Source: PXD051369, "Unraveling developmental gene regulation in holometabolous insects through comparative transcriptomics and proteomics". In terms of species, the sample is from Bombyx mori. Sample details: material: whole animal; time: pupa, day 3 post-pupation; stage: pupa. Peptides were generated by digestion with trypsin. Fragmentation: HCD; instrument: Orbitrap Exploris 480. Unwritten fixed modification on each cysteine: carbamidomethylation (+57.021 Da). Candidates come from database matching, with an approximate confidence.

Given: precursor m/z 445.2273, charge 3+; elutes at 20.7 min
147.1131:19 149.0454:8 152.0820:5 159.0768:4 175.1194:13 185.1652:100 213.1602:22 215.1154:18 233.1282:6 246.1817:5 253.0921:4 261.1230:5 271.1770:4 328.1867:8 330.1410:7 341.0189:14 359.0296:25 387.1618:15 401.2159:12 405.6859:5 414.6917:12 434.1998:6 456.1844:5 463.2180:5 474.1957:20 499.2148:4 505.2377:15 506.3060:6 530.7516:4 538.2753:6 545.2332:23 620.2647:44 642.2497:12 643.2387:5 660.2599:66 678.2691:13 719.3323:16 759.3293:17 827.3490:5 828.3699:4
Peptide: HTLHSHDPYVK (prob. 90%)
Formula: C60H88N18O17
Error: +1.9 ppm
Protein's organism: Bombyx mori
Precursor neutral mass: 1332.660 Da
Stretches of unproven order: H1-D7
Interpreted peaks: 147.1131: y1, 246.1817: y2, 405.6859: b7-H2O^2+, 414.6917: b7^2+, 463.2180: b8^2+, 828.3699: b7